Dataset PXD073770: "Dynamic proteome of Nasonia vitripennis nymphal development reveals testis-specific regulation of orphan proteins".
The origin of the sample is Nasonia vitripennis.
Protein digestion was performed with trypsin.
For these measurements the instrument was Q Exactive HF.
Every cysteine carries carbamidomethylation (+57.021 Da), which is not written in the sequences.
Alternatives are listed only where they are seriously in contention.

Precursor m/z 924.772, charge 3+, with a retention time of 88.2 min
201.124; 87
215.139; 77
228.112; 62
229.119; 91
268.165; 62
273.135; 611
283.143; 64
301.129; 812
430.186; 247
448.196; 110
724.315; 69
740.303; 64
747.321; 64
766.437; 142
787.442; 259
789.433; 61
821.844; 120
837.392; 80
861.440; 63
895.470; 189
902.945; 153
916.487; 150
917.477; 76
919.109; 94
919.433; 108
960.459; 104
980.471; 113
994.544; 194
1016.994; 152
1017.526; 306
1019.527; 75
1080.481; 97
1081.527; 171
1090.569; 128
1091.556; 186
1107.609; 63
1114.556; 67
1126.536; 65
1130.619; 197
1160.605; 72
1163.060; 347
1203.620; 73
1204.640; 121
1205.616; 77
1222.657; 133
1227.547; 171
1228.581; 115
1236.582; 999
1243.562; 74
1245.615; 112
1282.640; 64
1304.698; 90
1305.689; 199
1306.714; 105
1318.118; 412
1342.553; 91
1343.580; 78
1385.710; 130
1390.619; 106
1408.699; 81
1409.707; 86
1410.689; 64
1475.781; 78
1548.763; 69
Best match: HYFYELDQFVYDITEGQNVITR and a sodium ion in place of a proton (+21.982 Da), position not fixed by the fragments
Confidence: 90%
Precursor neutral mass: 2771.294 Da
Fragment ions:
  201.124 LD-CO internal
  215.139 IT internal
  229.119 LD internal
  273.135 a(2)
  301.129 b(2)
  430.186 b(3)-H2O
  448.196 b(3)
  740.303 b(5)
  787.442 y(7)
  821.844 b(12)++
  902.945 y(15)++
  916.487 y(8)
  919.109 parent-NH3+++
  960.459 y(16)++
  1016.994 y(17)++
  1017.526 y(9)
  1081.527 y(18)++
  1130.619 y(10)
  1163.060 y(19)++
  1236.582 y(20)++
  1243.562 b(9)
  1318.118 y(21)++